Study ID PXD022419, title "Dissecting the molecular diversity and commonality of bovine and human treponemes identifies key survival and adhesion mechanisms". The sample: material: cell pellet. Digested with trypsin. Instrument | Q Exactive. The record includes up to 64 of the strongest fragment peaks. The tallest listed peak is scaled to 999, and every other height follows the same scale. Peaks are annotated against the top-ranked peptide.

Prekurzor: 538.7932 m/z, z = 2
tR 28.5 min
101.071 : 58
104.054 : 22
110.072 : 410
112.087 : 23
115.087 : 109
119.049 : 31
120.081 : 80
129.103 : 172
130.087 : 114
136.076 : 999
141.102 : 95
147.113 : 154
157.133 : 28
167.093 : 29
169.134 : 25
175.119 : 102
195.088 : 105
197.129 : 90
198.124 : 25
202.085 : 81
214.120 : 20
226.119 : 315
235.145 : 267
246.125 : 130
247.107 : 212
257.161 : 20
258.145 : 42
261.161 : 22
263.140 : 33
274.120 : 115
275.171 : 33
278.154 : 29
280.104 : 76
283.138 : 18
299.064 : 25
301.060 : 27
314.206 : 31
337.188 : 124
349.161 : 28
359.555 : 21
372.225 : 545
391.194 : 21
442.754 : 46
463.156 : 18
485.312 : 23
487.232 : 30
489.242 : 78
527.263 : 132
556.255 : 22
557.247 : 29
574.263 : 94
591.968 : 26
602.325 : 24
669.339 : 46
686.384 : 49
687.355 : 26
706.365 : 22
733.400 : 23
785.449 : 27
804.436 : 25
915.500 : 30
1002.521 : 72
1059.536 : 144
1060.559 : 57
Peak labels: 101.071 = a(1)+ | 129.103 = y(1)-H2O+ | 130.087 = y(1)-NH3+ | 136.076 = imm Y | 147.113 = y(1)+ | 257.161 = y(2)-H2O+ | 258.145 = y(2)-NH3+ | 274.120 = b(2)-H2O+ | 275.171 = y(2)+ | 372.225 = y(3)+ | 391.194 = b(3)+ | 485.312 = y(4)+ | 487.232 = b(4)-H2O+ | 574.263 = b(5)-H2O+ | 686.384 = y(6)+ | 785.449 = y(7)+
Best candidate: QYVNSLPQK - very strong, 99%
Precursor error: +5.2 ppm | Bond coverage: 6 of 8 | Measured neutral mass: 1075.572 Da | Residues the ladder does not order: Q1-Y2, N4-S5